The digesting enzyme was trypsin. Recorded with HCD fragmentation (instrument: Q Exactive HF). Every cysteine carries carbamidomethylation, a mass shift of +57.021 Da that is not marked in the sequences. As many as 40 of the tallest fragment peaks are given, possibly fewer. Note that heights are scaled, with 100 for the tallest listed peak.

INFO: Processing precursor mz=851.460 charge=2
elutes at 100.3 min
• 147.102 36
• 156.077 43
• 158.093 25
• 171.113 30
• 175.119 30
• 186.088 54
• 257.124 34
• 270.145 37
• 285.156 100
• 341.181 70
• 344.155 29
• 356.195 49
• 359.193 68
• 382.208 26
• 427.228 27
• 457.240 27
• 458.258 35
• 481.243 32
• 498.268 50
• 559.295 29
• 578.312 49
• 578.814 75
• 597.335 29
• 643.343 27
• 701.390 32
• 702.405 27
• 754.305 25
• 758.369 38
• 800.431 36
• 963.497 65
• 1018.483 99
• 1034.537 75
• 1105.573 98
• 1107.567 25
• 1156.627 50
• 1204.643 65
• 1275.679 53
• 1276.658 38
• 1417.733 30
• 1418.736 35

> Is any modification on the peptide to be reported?
Nope.

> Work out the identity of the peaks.
175.119,y1 +R
559.295,y4 +QQQ
800.431,y6 +QL
963.497,y7 +Y
1034.537,y8 +A
1105.573,y9 +A
1204.643,y10 +V
1275.679,y11 +A
186.088,b2 +NA
285.156,b3 +V
356.195,b4 +A
427.228,b5 +A
498.268,b6 +A
597.335,b7 +V
481.243,b6-NH3
158.093,a2
171.113,int. AV
257.124,int. QQ

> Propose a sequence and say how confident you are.
NAVAAAVAAYQLQQQR [0.99]